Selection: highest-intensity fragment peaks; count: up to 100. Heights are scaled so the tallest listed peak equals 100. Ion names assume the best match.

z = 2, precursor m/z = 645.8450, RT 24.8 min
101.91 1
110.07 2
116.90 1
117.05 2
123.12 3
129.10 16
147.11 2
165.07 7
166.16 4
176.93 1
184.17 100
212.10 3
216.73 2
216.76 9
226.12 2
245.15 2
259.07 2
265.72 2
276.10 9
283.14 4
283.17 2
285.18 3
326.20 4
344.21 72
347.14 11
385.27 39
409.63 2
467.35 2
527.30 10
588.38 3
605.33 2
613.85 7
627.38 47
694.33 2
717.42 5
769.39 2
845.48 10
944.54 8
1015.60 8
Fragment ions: 147.11 = y1, 588.38 = y5, 717.42 = y6, 845.48 = y7, 1015.60 = y9, 276.10 = b2, 347.14 = b3, 129.10 = y1-H2O, 212.10 = b2-CH4SO, 259.07 = b2-NH3, 283.14 = b3-CH4SO, 613.85 = prec-CH4SO++
Ranked matches:
1) M(+15.99)QAVQEATRLK	0.90
Mods: oxidation on M1 | Molecular formula: C53H95N17O18S | Calculated mass: 1289.6762 Da | Precursor error: -0.6 ppm | Intensity explained: 19% | Protein: Plectin (Plec, Q9QXS1) | Organism: Mus musculus

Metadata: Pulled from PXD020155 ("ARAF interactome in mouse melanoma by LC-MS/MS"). The sample was sourced from Mus musculus. Recorded for this sample: strain: NRAS-mutated mouse melanoma cells; material: cultured melanoma cells; medium: HAM F-12 with 10% fetal bovine serum; extract: anti-ARAF immunoprecipitation, on-bead tryptic digest. Digestion of the proteins employed trypsin. Acquired on Q Exactive HF-X with HCD.